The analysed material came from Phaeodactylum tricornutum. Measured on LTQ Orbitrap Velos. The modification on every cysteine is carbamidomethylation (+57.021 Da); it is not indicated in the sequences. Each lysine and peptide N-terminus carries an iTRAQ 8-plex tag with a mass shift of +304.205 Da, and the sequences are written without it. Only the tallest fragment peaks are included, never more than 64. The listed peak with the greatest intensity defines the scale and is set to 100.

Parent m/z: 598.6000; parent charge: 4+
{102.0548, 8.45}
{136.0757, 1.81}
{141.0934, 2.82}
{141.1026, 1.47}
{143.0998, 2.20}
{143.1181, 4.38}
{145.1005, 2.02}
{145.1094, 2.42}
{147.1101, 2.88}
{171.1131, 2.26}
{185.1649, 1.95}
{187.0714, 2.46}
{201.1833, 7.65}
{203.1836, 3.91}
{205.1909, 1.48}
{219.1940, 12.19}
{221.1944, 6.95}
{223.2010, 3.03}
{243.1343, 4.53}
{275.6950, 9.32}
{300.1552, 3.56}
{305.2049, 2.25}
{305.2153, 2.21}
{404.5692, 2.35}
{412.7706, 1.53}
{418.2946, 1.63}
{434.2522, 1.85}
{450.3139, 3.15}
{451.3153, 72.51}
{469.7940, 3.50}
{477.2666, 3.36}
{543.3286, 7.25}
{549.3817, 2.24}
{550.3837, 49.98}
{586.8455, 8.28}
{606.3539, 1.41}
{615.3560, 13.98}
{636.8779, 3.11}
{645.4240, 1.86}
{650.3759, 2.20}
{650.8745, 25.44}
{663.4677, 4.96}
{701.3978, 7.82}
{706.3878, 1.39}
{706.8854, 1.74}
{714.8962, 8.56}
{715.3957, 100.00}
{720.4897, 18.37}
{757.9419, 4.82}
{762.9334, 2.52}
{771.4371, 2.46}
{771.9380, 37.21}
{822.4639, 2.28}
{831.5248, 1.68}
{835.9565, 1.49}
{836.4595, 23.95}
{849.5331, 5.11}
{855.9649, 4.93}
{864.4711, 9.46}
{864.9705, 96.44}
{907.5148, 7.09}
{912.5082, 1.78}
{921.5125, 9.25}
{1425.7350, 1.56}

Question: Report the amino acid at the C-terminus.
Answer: K, lysine.

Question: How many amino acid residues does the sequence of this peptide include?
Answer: Residue count: 14.

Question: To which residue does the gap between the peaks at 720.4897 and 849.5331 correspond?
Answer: Spacing 129.0434 -> glutamate (E), residue mass 129.0426.

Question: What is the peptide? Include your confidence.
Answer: SKNFSGAELEGLVK (0.99)

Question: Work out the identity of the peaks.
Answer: 715.3957 b8(2+); 864.9705 b11(2+); 451.3153 y1; 550.3837 y2; 771.9380 b9(2+); 650.8745 b7(2+); 836.4595 b10(2+); 720.4897 y4; 615.3560 b6(2+); 275.6950 y2(2+); 921.5125 b12(2+); 102.0548 imm(E); 586.8455 b5(2+); 543.3286 b4(2+); 849.5331 y5; 663.4677 y3; 855.9649 b11-H2O(2+); 243.1343 EL internal; 143.1181 GL-CO internal; 300.1552 LEG internal; 469.7940 b3(2+); 762.9334 b9-H2O(2+); 187.0714 EG internal; 171.1131 GL internal; 305.2153 cleaved tag; 912.5082 b12-H2O(2+); 706.8854 b8-NH3(2+); 831.5248 y5-H2O; 412.7706 b2(2+); 606.3539 b6-H2O(2+); 706.3878 b8-H2O(2+)

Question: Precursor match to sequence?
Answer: Expected m/z 598.6057; deviation -9.5 ppm.

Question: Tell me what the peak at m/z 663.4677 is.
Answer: m/z 663.4677 is identified as y3, representing the last 3 residues (LVK), charge 1+.

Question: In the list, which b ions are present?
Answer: b2, b3, b4, b5, b6, b7, b8, b9, b10, b11 and b12.

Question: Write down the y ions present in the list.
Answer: y1, y2, y3, y4 and y5.